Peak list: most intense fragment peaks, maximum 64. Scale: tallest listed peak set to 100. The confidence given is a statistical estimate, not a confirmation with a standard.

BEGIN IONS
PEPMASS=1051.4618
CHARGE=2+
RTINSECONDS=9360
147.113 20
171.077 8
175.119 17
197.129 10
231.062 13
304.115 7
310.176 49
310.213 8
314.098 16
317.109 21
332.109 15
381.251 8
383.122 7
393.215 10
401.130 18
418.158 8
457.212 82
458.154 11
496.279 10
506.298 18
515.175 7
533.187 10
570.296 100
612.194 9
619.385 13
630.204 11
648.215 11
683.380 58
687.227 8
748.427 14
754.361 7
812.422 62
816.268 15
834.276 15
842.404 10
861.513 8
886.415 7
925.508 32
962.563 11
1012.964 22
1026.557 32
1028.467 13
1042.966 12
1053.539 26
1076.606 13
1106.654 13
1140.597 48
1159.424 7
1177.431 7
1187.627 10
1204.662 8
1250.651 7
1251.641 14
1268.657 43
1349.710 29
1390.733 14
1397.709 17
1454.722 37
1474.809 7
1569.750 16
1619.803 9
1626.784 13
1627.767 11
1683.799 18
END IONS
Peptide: DDTSGGDGEQNTLEILM(+15.99)YK (confidence 99%)
Precursor error: -3.2 ppm
Matched intensity: 79%
Backbone bonds with an ion: 17 of 18
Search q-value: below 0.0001
From protein: E3 SUMO-protein ligase RanBP2 (Nup358, A0A0B4K7J2)
Location: 152-170
Residues whose order the peaks leave open: none
Fragment annotation:
ion	m/z
y1 +K	147.113
y2 +Y	310.176
y3 +M(+15.99)	457.212
y4 +L	570.296
y5 +I	683.380
y6 +E	812.422
y7 +L	925.508
y8 +T	1026.557
y9 +N	1140.597
y10 +Q	1268.657
y11 +E	1397.709
y12 +G	1454.722
y13 +D	1569.750
y14 +G	1626.784
y15 +G	1683.799
y15^2	842.404
b2 +DD	231.062
b3 +T	332.109
b6 +SGG	533.187
b7 +D	648.215
b9 +GE	834.276
b12 +QNT	1177.431
y3-CH4SO	393.215
y4-CH4SO	506.298
y5-CH4SO	619.385
y6-CH4SO	748.427
y7-CH4SO	861.513
y8-CH4SO	962.563
y9-CH4SO	1076.606
y10-CH4SO	1204.662
y10-H2O	1250.651
y10-NH3	1251.641
y15-CH4SO	1619.803
b3-H2O	314.098
b4-H2O	401.130
b5-H2O	458.154
b6-H2O	515.175
b7-H2O	630.204
b8-H2O	687.227
b9-H2O	816.268
b12-H2O	1159.424
a3	304.115
internal SGGD	317.109

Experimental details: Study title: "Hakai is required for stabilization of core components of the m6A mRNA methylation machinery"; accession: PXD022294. Biological source: Drosophila melanogaster. Sample details: strain: S2R+; material: cells; genotype: control knockdown (lacZ dsRNA). The proteins underwent trypsin digestion. Mass spectrometer: Q Exactive Plus. Fragmentation method: HCD.